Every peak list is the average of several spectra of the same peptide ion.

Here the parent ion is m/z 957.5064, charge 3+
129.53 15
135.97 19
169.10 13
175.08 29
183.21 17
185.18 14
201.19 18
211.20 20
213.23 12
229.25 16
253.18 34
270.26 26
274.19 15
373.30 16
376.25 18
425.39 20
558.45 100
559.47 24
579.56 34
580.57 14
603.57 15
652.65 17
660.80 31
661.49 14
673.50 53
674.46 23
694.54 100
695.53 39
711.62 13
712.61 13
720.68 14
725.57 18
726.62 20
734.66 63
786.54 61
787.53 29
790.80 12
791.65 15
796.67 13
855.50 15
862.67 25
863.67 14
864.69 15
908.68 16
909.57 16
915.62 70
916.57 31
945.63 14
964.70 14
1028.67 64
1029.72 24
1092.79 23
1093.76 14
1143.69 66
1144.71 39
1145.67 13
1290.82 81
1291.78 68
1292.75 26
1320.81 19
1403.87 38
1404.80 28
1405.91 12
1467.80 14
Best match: LRPLVDPATENNFLFDLELDGQVVR
Chance of being right: 99%
Elemental formula: C129H204N34O40 | Theoretical neutral mass: 2869.4974 Da | Matched intensity: 74% | Backbone bonds with an ion: 17 of 24
Explained peaks:
- 274.19: y(2)
- 373.30: y(3)
- 558.45: y(5)
- 673.50: y(6)
- 786.54: y(7)
- 915.62: y(8)
- 1028.67: y(9)
- 1143.69: y(10)
- 1290.82: y(11)
- 1403.87: y(12)
- 270.26: b(2)
- 135.97: b(2)(2+)
- 579.56: b(5)
- 694.54: b(6)
- 791.65: b(7)
- 862.67: b(8)
- 1092.79: b(10)
- 1320.81: b(12)
- 660.80: b(12)(2+)
- 1467.80: b(13)
- 734.66: b(13)(2+)
- 864.69: b(15)(2+)
- 725.57: b(13)-H2O(2+)
- 945.63: b(9)-H2O or y(16)-H2O(2+)
- 559.47: y(5) iso1
- 580.57: b(5) iso1
- 674.46: y(6) iso1
- 695.53: b(6) iso1
- 787.53: y(7) iso1
- 863.67: b(8) iso1
- 916.57: y(8) iso1
- 1029.72: y(9) iso1
- 1093.76: b(10) iso1
- 1144.71: y(10) iso1
- 1291.78: y(11) iso1
- 1404.80: y(12) iso1

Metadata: The sample analysed here came from Zea mays. Fragment ions were generated by HCD. Fragment masses are of low resolution, good to about 0.5 m/z.